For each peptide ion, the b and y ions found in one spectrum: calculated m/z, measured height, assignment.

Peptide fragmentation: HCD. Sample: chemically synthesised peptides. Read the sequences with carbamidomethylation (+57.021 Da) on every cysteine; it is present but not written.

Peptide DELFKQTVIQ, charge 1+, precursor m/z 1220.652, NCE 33
147.076, 3 <y1>
245.077, 61 <b2>
260.160, 5 <y2>
358.161, 100 <b3>
505.229, 24 <b4>
588.335, 2 <y5>
633.324, 7 <b5>
716.430, 10 <y6>
761.383, 37 <b6>
862.430, 20 <b7>
863.499, 2 <y7>
961.499, 12 <b8>
1074.583, 6 <b9>

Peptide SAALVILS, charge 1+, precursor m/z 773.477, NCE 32
159.076, 6 <b2>
219.134, 6 <y2>
230.114, 55 <b3>
332.218, 1 <y3>
343.198, 100 <b4>
442.266, 99 <b5>
555.350, 25 <b6>
668.434, 2 <b7>

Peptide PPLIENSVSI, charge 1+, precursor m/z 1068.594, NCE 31
195.113, 9 <b2>
219.134, 3 <y2>
308.197, 75 <b3>
421.281, 100 <b4>
550.324, 88 <b5>
648.320, 6 <y6>
664.366, 41 <b6>
751.398, 61 <b7>
761.404, 7 <y7>
850.467, 62 <b8>
937.499, 29 <b9>
971.541, 22 <y9>

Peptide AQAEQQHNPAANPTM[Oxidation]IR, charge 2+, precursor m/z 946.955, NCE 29
175.119, 16 <y1>
200.103, 18 <b2>
271.140, 12 <b3>
288.203, 8 <y2>
400.183, 14 <b4>
435.238, 2 <y3>
528.241, 8 <b5>
633.339, 42 <y5>
656.300, 10 <b6>
747.382, 30 <y6>
793.359, 34 <b7>
811.889, 2 <y14++>
818.419, 12 <y7>
847.407, 14 <y15++>
907.402, 80 <b8>
986.509, 100 <y9>
1075.492, 10 <b10>
1100.552, 36 <y10>
1146.529, 16 <b11>
1237.611, 22 <y11>
1260.572, 22 <b12>
1365.669, 10 <y12>

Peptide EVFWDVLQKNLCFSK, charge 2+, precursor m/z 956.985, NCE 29
147.113, 45 <y1>
229.118, 73 <b2>
376.187, 55 <b3>
381.213, 36 <y3>
541.244, 45 <y4>
677.293, 55 <b5>
768.371, 45 <y6>
769.395, 82 <y12++>
842.929, 100 <y13++>
896.466, 73 <y7>
1024.524, 64 <y8>
1137.609, 73 <y9>
1236.677, 82 <y10>
1351.704, 91 <y11>
1537.783, 45 <y12>

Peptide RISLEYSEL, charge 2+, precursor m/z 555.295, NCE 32
132.102, 37 <y1>
261.145, 4 <y2>
270.192, 3 <b2>
300.179, 2 <b5++>
348.177, 3 <y3>
357.224, 4 <b3>
425.227, 3 <b7++>
470.309, 17 <b4>
599.351, 100 <b5>
762.414, 50 <b6>
849.446, 42 <b7>
978.489, 54 <b8>

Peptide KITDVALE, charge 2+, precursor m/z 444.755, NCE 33
148.060, 100 <y1>
242.186, 4 <b2>
261.145, 34 <y2>
343.234, 5 <b3>
458.261, 19 <b4>
557.329, 30 <b5>
628.366, 58 <b6>
741.451, 10 <b7>